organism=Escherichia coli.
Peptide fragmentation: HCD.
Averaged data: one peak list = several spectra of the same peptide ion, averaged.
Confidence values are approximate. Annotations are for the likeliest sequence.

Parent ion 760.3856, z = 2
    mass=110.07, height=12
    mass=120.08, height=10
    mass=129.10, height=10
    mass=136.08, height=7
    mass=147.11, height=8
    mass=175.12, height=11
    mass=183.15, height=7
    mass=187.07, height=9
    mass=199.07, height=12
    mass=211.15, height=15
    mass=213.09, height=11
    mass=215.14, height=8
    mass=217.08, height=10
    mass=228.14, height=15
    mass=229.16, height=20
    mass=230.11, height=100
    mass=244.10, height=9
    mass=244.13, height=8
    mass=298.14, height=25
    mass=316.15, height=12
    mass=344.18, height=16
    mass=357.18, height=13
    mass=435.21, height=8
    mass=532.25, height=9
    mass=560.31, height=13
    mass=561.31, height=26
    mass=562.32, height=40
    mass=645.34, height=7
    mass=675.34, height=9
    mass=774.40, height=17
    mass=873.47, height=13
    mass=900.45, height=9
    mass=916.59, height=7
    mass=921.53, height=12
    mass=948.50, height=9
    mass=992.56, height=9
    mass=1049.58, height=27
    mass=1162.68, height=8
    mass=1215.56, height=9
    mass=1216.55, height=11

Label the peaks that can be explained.
129.10 = y(1)-18; 147.11 = y(1); 199.07 = b(2)-18; 217.08 = b(2); 298.14 = b(3)-18; 316.15 = b(3); 357.18 = int. ENI; 532.25 = int. W[+31.9898]VVD; 560.31 = y(5); 675.34 = y(6); 774.40 = y(7); 873.47 = y(8)

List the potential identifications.
- ESVIW[+31.9898]VVDGENIK (prob. 99%)

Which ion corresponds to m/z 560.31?
At m/z 560.31 the ion is y(5), which denotes the last 5 residues (GENIK), charge 1+.

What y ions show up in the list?
y1, y5, y6, y7 and y8.